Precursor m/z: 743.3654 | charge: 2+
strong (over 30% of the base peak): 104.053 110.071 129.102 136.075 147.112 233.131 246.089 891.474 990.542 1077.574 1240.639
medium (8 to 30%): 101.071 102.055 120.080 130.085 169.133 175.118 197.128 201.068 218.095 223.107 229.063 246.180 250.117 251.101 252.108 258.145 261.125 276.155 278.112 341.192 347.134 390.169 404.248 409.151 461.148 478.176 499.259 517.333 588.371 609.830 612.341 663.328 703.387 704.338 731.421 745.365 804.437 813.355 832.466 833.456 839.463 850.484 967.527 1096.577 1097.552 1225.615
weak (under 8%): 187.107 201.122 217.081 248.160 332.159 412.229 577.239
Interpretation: MNYSVSTDALKEK (confidence 99%)
Modified residues: none
Mass error: -1.2 ppm
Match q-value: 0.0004
Organism: Vibrio cholerae
Annotated peaks:
y(1) +K 147.112
y(2) +E 276.155
y(3) +K 404.248
y(4) +L 517.333
y(5) +A 588.371
y(6) +D 703.387
y(7) +T 804.437
y(8) +S 891.474
y(9) +V 990.542
y(10) +S 1077.574
y(11) +Y 1240.639
b(2) +MN 246.089
b(3) +Y 409.151
y(1)-H2O 129.102
y(1)-NH3 130.085
y(2)-H2O 258.145
b(2)-NH3 229.063
b(4)-H2O 478.176
b(5)-H2O 577.239
a(2) 218.095
internal SV 187.107
internal TD 217.081
internal YS-CO 223.107
internal NY-CO 250.117
internal YS 251.101
internal NY 278.112
imm. E 102.055
imm. M 104.053
imm. Y 136.075

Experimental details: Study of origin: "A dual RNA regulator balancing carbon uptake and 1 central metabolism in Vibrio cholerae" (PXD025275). The sample is from Vibrio cholerae O1 biovar El Tor str. N16961. Sample details: material: cell lysate immunoprecipitate; genotype: wild type with SPA-tagged vcdP over-expression plasmid; treatment: anti-FLAG pull-down; medium: LB; time: mid-log phase. Protein cleavage by trypsin. Mass spectrometer: Q Exactive Plus. Fragmentation method: HCD.